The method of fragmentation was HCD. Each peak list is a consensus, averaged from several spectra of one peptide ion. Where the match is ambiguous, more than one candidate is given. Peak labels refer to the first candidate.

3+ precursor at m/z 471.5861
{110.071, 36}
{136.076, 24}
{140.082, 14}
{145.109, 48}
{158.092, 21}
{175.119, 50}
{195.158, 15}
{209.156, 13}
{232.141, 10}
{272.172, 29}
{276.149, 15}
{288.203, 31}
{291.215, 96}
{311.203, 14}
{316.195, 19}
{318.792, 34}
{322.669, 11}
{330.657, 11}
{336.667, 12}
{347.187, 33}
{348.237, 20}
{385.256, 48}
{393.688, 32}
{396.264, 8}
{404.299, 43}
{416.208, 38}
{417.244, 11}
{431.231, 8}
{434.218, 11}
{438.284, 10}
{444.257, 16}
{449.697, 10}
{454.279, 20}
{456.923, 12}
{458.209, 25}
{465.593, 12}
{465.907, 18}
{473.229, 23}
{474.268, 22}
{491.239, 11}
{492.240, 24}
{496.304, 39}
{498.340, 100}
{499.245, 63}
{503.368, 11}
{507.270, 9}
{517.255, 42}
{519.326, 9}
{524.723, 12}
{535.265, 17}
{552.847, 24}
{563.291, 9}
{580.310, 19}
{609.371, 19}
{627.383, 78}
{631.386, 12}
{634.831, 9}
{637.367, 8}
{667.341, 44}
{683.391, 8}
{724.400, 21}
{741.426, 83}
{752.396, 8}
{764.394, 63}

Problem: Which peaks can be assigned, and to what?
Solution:
immonium H	110.071
whole tag	145.109
y1-17	158.092
y1	175.119
y2	272.172
b1	276.149
b5(2+)	336.667
b2	347.187
y3	385.256
b6(2+)	393.688
b3-18	416.208
y7-17(2+)	431.231
b3	434.218
b7-17(2+)	449.697
b7(2+)	458.209
prec-17(3+)	465.907
y4	498.340
a4	507.270
b4-18	517.255
b4	535.265
y5-18	609.371
y5	627.383
y6-17	724.400
y6	741.426

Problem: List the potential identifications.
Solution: [iTRAQ4plex]-MASTHNEIIPR
Assignment confidence: 0.99

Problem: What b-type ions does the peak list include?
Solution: b1, b2, b3, b4, b5, b6 and b7.

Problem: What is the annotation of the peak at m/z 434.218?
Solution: m/z 434.218 = b3; the first 3 residues (MAS), charge 1+.

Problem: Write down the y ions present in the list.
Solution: y1, y2, y3, y4, y5 and y6.